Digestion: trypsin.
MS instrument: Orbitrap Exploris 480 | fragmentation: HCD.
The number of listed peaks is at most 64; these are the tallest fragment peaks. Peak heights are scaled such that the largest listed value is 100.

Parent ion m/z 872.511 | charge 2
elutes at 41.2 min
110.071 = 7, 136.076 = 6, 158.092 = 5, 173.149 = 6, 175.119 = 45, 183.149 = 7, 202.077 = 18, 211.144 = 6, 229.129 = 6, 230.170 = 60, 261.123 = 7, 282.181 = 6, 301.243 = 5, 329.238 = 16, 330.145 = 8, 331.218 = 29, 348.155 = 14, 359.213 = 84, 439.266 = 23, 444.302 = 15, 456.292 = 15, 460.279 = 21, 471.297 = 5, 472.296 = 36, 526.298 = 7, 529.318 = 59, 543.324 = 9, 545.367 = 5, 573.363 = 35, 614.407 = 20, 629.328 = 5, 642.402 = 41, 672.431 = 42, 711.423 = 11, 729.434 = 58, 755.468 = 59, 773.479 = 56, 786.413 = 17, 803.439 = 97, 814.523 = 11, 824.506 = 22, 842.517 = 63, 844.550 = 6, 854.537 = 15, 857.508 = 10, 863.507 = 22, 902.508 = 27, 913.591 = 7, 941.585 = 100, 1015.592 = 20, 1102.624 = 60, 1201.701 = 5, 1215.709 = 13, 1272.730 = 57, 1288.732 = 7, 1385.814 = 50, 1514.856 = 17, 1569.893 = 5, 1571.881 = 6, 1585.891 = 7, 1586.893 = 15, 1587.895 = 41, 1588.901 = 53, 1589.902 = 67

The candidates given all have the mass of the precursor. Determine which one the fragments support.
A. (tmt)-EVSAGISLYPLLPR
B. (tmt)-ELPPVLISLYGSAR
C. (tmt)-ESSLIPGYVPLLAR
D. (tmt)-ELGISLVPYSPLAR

The peptide is (tmt)-ELGISLVPYSPLAR (D). Ion matches (b and y): 4 for A, 6 for B, 4 for C and 19 for D.

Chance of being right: 99%
Matched peaks: 941.59 b7, 803.44 y7, 359.21 b1, 842.52 b6, 1102.62 y10, 230.17 whole tag, 529.32 b3, 729.43 b5, 1272.73 y12, 175.12 y1, 642.40 b4, 472.30 b2, 331.22 a1, 902.51 y8, 439.27 y4-NH3, 863.51 prec-H2O^2, 824.51 b6-H2O, 1015.59 y9, 614.41 a4, 786.41 y7-NH3, 444.30 a2, 456.29 y4, 348.16 int(PYS), 1215.71 y11, 814.52 a6, 711.42 b5-H2O, 543.32 y5, 330.15 int(PYS-H2O), 913.59 a7, 1288.73 b10, 526.30 y5-NH3, 261.12 int(PY), 183.15 int(PL-CO), 136.08 immonium Y, 211.14 int(PL), 229.13 y2-NH3, 282.18 int(PLA), 629.33 int(PYSPLA), 1569.89 b13, 158.09 y1-NH3, 1201.70 b9